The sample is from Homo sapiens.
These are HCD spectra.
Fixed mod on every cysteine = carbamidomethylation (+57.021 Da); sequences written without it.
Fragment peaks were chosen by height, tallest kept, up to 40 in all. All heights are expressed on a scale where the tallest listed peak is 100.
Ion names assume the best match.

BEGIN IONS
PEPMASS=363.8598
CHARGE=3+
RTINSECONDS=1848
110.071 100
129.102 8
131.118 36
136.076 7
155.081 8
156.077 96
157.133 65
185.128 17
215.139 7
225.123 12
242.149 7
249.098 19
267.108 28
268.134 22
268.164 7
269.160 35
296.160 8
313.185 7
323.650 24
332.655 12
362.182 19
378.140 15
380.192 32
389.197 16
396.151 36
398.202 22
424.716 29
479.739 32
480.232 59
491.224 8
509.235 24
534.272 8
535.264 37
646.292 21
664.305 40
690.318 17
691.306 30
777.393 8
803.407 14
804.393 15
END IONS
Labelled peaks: 110.071 imm(H), 156.077 y1, 157.133 AI-CO internal, 185.128 AI internal, 225.123 b2-NH3, 242.149 b2, 249.098 EH-H2O internal, 267.108 EH internal, 268.134 y4++, 269.160 y2, 296.160 b3-NH3, 313.185 b3, 323.650 y5-H2O++, 332.655 y5++, 378.140 EHE-H2O internal, 380.192 y3-H2O, 389.197 y6++, 396.151 EHE internal, 398.202 y3, 424.716 y7++, 479.739 y8-H2O++, 480.232 y8-NH3++, 509.235 IEHE internal, 535.264 y4, 646.292 y5-H2O, 664.305 y5, 777.393 y6, 803.407 b7-H2O, 804.393 b7-NH3
Hits:
#1 LQAIEHELH, confident
Mods: none | Chemical formula: C48H76N14O15 | Theoretical neutral mass: 1088.5615 Da | Precursor error: -3.6 ppm | Protein: Glutaminyl-peptide cyclotransferase (QPCT, Q16769)